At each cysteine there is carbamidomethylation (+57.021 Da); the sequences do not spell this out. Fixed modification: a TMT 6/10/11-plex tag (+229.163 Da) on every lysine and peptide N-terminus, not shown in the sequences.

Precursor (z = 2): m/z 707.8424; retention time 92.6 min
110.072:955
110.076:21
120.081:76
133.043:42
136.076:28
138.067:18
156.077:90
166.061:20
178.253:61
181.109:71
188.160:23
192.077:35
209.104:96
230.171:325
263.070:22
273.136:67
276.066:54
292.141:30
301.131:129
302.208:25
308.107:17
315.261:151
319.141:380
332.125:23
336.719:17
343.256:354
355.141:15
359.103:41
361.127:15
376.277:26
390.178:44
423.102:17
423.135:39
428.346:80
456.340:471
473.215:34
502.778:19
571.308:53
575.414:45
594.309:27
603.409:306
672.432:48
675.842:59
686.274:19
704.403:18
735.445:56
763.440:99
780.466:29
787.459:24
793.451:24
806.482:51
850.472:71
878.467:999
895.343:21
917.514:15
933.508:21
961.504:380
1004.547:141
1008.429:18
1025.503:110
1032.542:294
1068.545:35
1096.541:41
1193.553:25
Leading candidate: LIFCDM(ox)AHY, firm
Modified residues: oxidation on M6; Error: +5.6 ppm; Bond coverage: 7 of 8; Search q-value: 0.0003; From protein: Carboxynorspermidine decarboxylase (Dhaf_1556, B8FP81); Residues: 327-335; Organism: Desulfitobacterium hafniense; Precursor neutral mass: 1413.670 Da; Termini: one end was not made by the enzyme; Order taken from the database: H8-Y9
What each peak is: 110.072 [Imm-H]; 120.081 [Imm-F]; 133.043 [Imm-C(cam)]; 136.076 [Imm-Y]; 181.109 [internal AH-CO]; 209.104 [internal AH]; 230.171 [intact tag]; 263.070 [internal DM(ox)]; 276.066 [internal CD]; 301.131 [y2-H2O]; 308.107 [internal FC]; 315.261 [a1]; 319.141 [y2]; 343.256 [b1]; 390.178 [y3]; 423.102 [internal CDM(ox)]; 423.135 [internal FCD]; 428.346 [a2]; 456.340 [b2]; 473.215 [y4-CH4SO]; 575.414 [a3]; 603.409 [b3]; 675.842 [prec-CH4SO++]; 735.445 [a4]; 763.440 [b4]; 850.472 [a5]; 878.467 [b5]; 895.343 [y7-CH4SO]; 961.504 [b6-CH4SO]; 1008.429 [y8-CH4SO]; 1025.503 [b6]; 1032.542 [b7-CH4SO]; 1068.545 [a7]; 1096.541 [b7]

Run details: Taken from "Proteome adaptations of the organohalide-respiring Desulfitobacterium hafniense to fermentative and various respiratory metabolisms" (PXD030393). Organism(s): Desulfitobacterium hafniense DCB-2. Conditions of this sample: strain: DCB-2; material: cells; extract: OFF-Gel peptide fraction; fraction: 05. The digesting enzyme was trypsin. Fragmentation: HCD; instrument: Orbitrap Fusion Lumos.